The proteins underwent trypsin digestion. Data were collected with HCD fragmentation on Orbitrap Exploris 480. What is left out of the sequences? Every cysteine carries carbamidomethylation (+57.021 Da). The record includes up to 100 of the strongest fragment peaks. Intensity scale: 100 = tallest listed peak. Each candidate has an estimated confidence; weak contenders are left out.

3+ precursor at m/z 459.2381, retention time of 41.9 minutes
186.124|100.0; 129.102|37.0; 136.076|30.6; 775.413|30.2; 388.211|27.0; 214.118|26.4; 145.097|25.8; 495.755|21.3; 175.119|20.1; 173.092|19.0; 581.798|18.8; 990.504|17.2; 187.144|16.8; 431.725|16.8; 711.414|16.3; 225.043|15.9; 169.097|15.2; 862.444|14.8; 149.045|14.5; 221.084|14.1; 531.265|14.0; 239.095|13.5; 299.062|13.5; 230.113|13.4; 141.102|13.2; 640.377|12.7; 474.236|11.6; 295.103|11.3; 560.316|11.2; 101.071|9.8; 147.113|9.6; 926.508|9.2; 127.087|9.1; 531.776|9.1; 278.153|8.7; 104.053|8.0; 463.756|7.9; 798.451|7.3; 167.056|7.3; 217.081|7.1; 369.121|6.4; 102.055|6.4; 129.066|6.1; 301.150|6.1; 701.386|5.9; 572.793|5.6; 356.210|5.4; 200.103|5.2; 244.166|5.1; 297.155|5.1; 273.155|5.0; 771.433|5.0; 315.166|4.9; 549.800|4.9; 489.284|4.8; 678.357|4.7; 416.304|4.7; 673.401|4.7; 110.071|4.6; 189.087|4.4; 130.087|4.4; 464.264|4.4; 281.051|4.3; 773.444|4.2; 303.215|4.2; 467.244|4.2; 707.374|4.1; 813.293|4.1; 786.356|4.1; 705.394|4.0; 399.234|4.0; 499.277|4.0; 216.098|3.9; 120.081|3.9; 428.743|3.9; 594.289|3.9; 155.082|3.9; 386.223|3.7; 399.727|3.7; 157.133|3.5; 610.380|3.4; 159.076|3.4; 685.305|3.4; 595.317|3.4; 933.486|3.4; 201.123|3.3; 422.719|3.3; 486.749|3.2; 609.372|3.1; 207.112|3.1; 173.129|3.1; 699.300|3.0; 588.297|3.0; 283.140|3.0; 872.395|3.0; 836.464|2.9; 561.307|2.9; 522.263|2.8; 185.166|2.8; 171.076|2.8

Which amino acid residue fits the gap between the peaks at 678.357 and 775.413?
A residue mass of 97.053, that of proline (P), matches the observed gap of 97.056.

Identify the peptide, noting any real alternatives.
NVTAGASPM(ox)DIKR
Certainty: very strong

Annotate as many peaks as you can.
104.053	imm M
175.119	y1
186.124	a2
200.103	int AGA
214.118	b2
216.098	int GAS
230.113	int TAG
297.155	b3-H2O
301.150	int TAGA
303.215	y2
315.166	b3
356.210	y6-CH4SO^2+
388.211	y6^2+
399.727	y7-CH4SO^2+
422.719	y7-H2O^2+
431.725	y7^2+
463.756	y9-CH4SO^2+
467.244	y8^2+
486.749	y9-H2O^2+
495.755	y9^2+
522.263	y10-H2O^2+
549.800	y11-CH4SO^2+
572.793	y11-H2O^2+
581.798	y11^2+
678.357	y5
711.414	y6-CH4SO
775.413	y6
798.451	y7-CH4SO
862.444	y7
926.508	y9-CH4SO
933.486	y8
990.504	y9
Looks chimeric with: KLATQYLADAKR, 3+, precursor 459.93. Ions: y5 560.316, y6 673.401, b6 705.394, y7 836.464